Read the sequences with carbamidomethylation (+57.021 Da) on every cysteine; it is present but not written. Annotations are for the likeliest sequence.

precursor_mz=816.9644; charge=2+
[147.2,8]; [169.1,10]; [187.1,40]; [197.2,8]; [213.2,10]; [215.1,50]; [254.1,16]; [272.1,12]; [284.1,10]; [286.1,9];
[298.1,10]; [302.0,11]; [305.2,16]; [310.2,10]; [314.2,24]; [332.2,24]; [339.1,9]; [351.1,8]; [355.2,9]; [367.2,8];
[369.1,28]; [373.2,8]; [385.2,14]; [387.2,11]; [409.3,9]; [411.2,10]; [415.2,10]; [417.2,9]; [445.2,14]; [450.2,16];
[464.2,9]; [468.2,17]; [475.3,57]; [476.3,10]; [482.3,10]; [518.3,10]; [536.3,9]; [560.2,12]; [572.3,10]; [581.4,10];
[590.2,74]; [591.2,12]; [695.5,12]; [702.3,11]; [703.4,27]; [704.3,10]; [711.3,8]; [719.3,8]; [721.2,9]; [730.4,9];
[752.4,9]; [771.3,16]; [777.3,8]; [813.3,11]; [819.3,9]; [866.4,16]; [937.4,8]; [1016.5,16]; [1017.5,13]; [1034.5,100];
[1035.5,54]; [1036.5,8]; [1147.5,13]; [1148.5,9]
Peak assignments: y1 (147.2) | a2 (187.1) | b2-18 (197.2) | b2 (215.1) | a3 (286.1) | y3 (305.2) | b3 (314.2) | b4-18 (367.2) | b4 (385.2) | b5-18 (468.2) | y5 (475.3) | y5 isotope (476.3) | y6-18 (572.3) | b6-18 (581.4) | y6 (590.2) | y6 isotope (591.2) | y7 (703.4) | y7 isotope (704.3) | y8 (866.4) | y9 (937.4) | y10-18 (1016.5) | y10 (1034.5) | y10 isotope (1035.5) | y11 (1147.5) | y11 isotope (1148.5)
Call: TLVATLPAYLN(deam)GLTGK
P(correct): 98%
Other contenders: none in contention
Formula: C75H125N17O23
Precursor error: +0.5 ppm
Matched intensity: 59%
Measured neutral mass: 1631.914 Da

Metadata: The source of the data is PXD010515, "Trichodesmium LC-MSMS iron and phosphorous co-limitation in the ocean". The sample was obtained from Trichodesmium erythraeum IMS101. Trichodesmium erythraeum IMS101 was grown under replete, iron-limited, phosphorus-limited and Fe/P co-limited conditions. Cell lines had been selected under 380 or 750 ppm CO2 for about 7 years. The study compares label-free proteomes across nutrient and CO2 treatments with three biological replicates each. Conditions of this sample: strain: IMS101. For digestion, trypsin was used. Source instrument: Orbitrap Fusion. MS2 resolution: low (0.5 m/z tolerance).